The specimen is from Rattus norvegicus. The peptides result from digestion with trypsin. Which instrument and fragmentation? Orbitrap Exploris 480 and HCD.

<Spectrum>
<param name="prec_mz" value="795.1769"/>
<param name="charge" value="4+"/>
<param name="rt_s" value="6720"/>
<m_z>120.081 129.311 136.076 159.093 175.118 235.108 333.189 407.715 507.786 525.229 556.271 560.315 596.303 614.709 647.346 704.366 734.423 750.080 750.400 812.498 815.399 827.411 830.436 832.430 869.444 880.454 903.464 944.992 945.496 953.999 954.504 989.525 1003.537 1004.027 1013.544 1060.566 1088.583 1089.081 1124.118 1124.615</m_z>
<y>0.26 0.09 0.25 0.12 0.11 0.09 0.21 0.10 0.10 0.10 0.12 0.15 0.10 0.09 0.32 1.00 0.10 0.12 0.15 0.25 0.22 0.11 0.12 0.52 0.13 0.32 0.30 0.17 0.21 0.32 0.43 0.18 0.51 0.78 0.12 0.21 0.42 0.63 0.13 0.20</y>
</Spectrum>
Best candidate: IDLGVHVDGFIANVAHTFVIGVAQGSQVTGR
Match probability: 90%
Modified residues: none; Formula: C142H225N41O42; Calculated monoisotopic mass: 3176.6731 Da; Precursor error: +1.7 ppm; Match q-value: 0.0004; Species: Rattus norvegicus; Residues whose order the peaks leave open: I1-V7, D8-T17, I20-G21, Q27-V28, T29-G30
Assigned peaks: 120.081: imm(F), 175.118: y1, 333.189: y3, 407.715: y8-H2O^2+, 560.315: y5, 647.346: y6, 704.366: y7, 734.423: b7, 815.399: y8-NH3, 832.430: y8, 880.454: b17^2+, 903.464: y9, 944.992: b18-H2O^2+, 945.496: b18-NH3^2+, 953.999: b18^2+, 954.504: b18^2+ isotope, 1003.537: b19^2+, 1088.583: b21^2+, 1089.081: b21^2+ isotope